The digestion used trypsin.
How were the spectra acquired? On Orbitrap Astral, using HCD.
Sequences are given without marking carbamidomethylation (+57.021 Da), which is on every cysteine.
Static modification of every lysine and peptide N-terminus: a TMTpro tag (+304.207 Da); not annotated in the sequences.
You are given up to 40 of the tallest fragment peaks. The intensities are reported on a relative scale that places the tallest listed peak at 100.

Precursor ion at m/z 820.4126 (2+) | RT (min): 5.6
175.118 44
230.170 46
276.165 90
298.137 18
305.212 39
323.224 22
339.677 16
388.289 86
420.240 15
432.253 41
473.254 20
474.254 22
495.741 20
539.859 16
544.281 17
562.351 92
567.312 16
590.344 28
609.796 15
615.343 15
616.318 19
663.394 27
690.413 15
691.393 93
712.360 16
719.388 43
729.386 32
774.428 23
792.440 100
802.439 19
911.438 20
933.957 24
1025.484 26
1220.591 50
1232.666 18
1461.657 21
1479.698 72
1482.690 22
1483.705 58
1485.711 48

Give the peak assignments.
* 175.12 = y1
* 276.17 = y2
* 615.34 = y5
* 729.39 = y6
* 1220.59 = y10
* 420.24 = b1
* 567.31 = b2
* 911.44 = b5
* 1025.48 = b6
* 712.36 = y6-NH3
* 305.21 = tag ion

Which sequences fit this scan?
DFTNENPLETR (confident)

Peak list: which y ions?
y1, y2, y5, y6 and y10.

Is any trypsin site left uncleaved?
Missed sites: 0.